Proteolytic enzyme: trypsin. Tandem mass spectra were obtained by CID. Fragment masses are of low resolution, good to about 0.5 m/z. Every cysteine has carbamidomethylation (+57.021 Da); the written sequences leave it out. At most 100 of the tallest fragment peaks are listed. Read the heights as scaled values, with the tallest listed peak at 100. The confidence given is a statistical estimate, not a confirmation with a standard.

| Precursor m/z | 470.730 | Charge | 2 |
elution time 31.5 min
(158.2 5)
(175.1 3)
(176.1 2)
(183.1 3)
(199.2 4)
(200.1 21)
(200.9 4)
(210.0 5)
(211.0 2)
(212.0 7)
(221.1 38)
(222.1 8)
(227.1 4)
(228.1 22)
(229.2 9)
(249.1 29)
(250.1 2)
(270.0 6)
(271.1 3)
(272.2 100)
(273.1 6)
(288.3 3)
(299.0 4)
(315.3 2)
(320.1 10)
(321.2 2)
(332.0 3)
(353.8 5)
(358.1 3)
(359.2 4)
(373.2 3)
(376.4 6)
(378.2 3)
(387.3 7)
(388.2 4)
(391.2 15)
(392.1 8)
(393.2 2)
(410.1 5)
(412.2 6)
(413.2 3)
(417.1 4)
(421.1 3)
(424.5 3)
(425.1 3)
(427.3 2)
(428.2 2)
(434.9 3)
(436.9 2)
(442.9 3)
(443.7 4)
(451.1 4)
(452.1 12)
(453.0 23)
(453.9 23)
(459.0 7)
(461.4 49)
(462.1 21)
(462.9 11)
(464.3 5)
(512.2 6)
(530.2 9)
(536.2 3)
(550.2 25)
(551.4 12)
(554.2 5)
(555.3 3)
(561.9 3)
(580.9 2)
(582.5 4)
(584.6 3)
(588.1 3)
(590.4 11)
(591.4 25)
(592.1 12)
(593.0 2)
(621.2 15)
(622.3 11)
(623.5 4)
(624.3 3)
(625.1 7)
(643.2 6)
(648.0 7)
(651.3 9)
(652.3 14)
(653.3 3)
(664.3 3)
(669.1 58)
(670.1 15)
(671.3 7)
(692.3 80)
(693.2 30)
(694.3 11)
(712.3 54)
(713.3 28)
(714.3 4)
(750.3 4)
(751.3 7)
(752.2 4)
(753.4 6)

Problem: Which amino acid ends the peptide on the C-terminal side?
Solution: R, that is, arginine.

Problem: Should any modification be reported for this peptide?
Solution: Negative.

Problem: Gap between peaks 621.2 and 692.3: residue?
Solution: A residue mass of 71.0, that of alanine (A), matches the observed gap of 71.1.

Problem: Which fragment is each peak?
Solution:
m/z 175.1: y1
m/z 272.2: y2
m/z 550.2: y4
m/z 621.2: y5
m/z 692.3: y6
m/z 249.1: b2
m/z 320.1: b3
m/z 391.2: b4
m/z 554.2: b5
m/z 669.1: b6
m/z 221.1: a2
m/z 461.4: precursor-18^2+
m/z 551.4: y4 M+1
m/z 670.1: b6 M+1
m/z 693.2: y6 M+1

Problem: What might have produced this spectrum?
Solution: TFAAYDPR
Confidence: near certain, 99%

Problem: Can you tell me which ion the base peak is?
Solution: Peak at m/z 272.2, assigned y2: the last 2 residues (PR), charge 1+.

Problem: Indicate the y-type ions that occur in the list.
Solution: y1, y2, y4, y5 and y6.